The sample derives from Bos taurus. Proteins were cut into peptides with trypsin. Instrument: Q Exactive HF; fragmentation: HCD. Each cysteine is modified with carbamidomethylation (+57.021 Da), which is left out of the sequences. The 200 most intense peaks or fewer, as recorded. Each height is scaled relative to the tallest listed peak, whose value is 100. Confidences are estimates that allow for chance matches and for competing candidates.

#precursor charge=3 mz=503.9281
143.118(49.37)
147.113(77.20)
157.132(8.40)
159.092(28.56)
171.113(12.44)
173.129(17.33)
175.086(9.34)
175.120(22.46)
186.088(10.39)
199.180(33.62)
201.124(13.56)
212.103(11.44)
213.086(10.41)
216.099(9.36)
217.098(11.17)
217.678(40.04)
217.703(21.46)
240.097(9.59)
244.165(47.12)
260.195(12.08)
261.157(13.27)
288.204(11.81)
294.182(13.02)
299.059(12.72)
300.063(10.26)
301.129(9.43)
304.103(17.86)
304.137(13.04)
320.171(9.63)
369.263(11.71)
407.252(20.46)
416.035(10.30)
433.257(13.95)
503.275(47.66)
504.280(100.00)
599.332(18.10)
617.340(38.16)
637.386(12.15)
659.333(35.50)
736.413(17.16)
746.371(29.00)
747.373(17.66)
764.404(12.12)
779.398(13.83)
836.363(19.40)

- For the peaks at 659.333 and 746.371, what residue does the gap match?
  Observed 87.038, residue mass 87.032, matched to serine (S).

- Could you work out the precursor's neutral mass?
  It is 1508.762 Da, since (m/z − 1.00728) × 3 gives that value.

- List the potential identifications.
  1. YRLPSFSGQETPK - almost certain, 99%

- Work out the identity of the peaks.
  y1 = 147.113; y2 = 244.165; b2 = 320.171; b3 = 433.257; b5-H2O = 599.332; b5 = 617.340; y6 = 659.333; a6 = 736.413; y7 = 746.371; y7 13C = 747.373; b6 = 764.404

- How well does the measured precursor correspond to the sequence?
  Error in ppm: +0.1 (calculated m/z 503.9281).